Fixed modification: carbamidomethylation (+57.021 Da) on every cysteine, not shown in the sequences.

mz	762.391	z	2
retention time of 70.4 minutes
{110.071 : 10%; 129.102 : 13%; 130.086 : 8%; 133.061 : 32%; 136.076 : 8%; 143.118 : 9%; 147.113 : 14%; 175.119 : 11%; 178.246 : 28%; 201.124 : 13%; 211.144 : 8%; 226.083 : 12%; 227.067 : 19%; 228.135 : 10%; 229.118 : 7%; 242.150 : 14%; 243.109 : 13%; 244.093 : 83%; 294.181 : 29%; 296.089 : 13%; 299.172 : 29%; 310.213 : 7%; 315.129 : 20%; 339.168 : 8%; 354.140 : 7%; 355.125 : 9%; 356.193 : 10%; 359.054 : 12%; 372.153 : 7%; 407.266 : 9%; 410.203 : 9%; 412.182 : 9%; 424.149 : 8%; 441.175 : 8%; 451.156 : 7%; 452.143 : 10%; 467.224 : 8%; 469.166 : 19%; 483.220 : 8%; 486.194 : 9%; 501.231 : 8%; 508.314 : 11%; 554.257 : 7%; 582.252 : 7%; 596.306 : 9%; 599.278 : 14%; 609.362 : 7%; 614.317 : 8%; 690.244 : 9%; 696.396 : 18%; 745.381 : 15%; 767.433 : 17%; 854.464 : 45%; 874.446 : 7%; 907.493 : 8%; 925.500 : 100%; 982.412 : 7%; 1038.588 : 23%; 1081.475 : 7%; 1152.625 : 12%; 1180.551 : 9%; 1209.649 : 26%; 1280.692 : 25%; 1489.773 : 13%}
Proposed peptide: DQAGNIASASTTIFK
Certainty: 99%
Next best: none in contention
Modified residues: none; Molecular formula: C65H106N18O24; Intensity explained: 65%; From protein: Uncharacterized protein (Moth_0343, Q2RLL2); Residues: 898-912; Species: Moorella thermoacetica; Residues the ladder does not order: D1-Q2
Fragment ions:
- y1 +K, 147.11
- y2 +F, 294.18
- y3 +I, 407.27
- y4 +T, 508.31
- y5 +T, 609.36
- y6 +S, 696.40
- y7 +A, 767.43
- y8 +S, 854.46
- y9 +A, 925.50
- y10 +I, 1038.59
- y11 +N, 1152.63
- y12 +G, 1209.65
- y13 +A, 1280.69
- b2 +DQ, 244.09
- b3 +A, 315.13
- b4 +G, 372.15
- b5 +N, 486.19
- b6 +I, 599.28
- y1-H2O, 129.10
- y1-NH3, 130.09
- y9-H2O, 907.49
- b2-H2O, 226.08
- b2-NH3, 227.07
- b4-H2O, 354.14
- b4-NH3, 355.13
- b5-NH3, 469.17
- b6-NH3, 582.25
- internal NI, 228.14
- internal AGN, 243.11
- internal NIA, 299.17
- internal AGNI, 356.19

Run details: Organism: Moorella thermoacetica ATCC 39073. Proteolysis: trypsin. Acquired on Orbitrap Fusion Lumos with HCD.